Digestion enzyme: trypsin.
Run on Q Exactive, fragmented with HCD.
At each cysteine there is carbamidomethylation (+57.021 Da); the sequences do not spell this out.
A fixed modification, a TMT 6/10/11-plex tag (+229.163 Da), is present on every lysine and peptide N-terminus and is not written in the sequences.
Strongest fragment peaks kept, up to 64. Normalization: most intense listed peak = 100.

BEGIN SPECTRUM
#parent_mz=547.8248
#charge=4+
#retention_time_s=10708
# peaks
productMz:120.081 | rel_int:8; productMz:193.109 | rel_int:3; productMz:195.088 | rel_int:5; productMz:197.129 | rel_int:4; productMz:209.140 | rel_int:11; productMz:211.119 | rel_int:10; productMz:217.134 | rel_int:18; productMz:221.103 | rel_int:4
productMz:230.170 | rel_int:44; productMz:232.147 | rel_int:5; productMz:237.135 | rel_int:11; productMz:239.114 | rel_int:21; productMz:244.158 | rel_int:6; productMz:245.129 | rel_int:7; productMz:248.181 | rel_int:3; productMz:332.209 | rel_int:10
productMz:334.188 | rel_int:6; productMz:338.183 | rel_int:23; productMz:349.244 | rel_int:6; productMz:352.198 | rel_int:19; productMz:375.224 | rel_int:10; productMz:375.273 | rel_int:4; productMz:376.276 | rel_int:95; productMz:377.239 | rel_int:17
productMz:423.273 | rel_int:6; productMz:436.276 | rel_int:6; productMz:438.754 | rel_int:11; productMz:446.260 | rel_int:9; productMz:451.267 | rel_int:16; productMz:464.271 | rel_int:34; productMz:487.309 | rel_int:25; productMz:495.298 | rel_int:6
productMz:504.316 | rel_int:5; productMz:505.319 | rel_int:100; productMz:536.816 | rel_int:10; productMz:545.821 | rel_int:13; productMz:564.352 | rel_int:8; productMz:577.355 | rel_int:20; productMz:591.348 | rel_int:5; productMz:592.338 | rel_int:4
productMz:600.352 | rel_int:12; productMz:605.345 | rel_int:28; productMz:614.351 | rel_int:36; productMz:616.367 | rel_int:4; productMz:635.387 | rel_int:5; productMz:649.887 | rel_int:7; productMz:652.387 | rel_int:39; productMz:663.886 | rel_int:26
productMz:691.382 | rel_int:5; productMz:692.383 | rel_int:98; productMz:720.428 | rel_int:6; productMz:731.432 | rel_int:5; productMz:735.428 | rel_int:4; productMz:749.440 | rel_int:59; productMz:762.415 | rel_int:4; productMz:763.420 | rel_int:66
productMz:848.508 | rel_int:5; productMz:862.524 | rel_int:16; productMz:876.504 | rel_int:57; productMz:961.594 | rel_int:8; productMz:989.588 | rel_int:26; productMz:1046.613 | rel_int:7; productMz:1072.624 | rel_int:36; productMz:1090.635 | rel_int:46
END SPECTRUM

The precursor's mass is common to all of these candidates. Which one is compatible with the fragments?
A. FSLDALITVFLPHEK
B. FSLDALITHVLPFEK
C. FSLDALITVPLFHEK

Best fit: B

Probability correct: 99%
Labelled peaks:
505.319	y2
692.383	b4
376.276	y1
763.420	b5
749.440	y4
876.504	b6
1090.635	b8
230.170	cleaved tag
652.387	y3
614.351	b9 2+
1072.624	b8-H2O
464.271	b2
605.345	b9-H2O 2+
989.588	b7
663.886	b10 2+
487.309	y2-H2O
338.183	int. THV
239.114	int. TH
577.355	b3
352.198	int. ITH
217.134	int. PF-CO
377.239	b1
862.524	y5
451.267	int. ITHV
600.352	y8 2+
209.140	int. HV-CO
237.135	int. HV
211.119	int. TH-CO
375.224	y4 2+
446.260	b2-H2O
961.594	y6
120.081	imm F
245.129	int. PF
720.428	b11 2+
436.276	a2
349.244	a1
334.188	int. ITH-H2O
244.158	y2-H2O 2+
591.348	y8-H2O 2+
731.432	y4-H2O
848.508	a6
735.428	a5
221.103	int. TH-H2O